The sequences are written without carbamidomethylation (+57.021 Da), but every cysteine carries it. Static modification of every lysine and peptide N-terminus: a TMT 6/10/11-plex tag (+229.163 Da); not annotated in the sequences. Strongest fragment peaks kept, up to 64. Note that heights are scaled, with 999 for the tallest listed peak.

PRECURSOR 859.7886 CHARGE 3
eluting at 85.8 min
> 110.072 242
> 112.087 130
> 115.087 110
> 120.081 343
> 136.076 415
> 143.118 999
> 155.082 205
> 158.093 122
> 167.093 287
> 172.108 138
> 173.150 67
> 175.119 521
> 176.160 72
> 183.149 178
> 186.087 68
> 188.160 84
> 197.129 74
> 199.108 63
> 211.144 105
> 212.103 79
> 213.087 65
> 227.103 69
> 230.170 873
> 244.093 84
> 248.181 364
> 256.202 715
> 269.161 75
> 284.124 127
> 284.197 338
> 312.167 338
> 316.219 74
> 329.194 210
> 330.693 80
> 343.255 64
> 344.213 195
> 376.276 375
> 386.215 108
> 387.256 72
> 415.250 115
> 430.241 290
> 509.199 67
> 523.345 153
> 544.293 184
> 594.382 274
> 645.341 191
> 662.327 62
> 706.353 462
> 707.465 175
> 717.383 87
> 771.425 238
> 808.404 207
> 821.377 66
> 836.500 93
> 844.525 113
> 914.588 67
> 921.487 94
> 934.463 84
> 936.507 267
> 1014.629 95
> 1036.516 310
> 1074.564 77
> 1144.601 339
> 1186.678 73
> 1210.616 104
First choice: NAETYLDQLRPILDFETPGR (confident, 99%)
Mods: only the fixed ones
Chemical formula: C112[13C]4H182N29[15N]O36
Monoisotopic mass: 2576.3438 Da
Precursor mass error: +0.1 ppm
Share of listed intensity explained: 54%
Source protein: Tyrosine--tRNA ligase (tyrS, Q31K19)
Species: Synechococcus elongatus
Observed mass: 2576.344 Da
Peak labels: 112.087 is R-17 immonium | 120.081 is F immonium | 136.076 is Y immonium | 155.082 is internal PG | 158.093 is y1-17 | 175.119 is y1 | 183.149 is internal PI-28 | 199.108 is internal TP | 211.144 is internal PI | 230.170 is cleaved tag | 244.093 is internal DQ | 312.167 is y3-17 | 316.219 is a1 | 329.194 is y3 | 344.213 is b1 | 387.256 is a2 | 415.250 is b2 | 430.241 is y4 | 544.293 is b3 | 645.341 is b4 | 706.353 is y6 | 717.383 is b10^2 | 771.425 is y13^2 | 808.404 is b5 | 821.377 is y7 | 921.487 is b6 | 934.463 is y8 | 936.507 is b14^2 | 1036.516 is b7 | 1074.564 is b16^2 | 1144.601 is y10

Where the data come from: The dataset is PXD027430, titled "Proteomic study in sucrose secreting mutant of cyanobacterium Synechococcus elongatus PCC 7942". The material is from Synechococcus elongatus PCC 7942 = FACHB-805. enzyme=trypsin. Data were collected on Q Exactive HF.